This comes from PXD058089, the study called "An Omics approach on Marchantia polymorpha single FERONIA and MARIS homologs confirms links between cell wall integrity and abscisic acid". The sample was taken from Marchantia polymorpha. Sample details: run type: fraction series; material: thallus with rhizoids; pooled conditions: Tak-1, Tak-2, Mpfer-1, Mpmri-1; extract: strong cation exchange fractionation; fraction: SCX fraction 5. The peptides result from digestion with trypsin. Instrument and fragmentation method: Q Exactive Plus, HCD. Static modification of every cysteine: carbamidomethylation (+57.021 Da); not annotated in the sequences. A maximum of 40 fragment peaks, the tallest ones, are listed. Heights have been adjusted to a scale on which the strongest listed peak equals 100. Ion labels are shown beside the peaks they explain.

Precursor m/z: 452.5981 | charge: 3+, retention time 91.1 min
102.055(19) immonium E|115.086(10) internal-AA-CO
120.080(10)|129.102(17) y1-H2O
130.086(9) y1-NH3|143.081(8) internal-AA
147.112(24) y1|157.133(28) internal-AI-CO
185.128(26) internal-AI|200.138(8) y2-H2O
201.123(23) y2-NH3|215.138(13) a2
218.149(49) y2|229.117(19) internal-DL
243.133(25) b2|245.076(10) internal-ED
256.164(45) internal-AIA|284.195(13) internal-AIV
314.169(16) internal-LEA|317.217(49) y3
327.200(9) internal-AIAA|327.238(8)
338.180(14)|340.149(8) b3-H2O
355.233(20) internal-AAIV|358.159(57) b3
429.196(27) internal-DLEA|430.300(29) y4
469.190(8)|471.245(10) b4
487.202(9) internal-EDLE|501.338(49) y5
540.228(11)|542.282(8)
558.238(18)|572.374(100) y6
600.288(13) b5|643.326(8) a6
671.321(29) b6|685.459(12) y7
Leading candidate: LEDLEAIAAIVAK
Probability: 99%
Next best: none
Modified residues: none
Chemical formula: C61H106N14O20
Monoisotopic mass: 1354.7708 Da
Cleavages seen: 11 of 12
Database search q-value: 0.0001
Residues the ladder does not order: L1-E2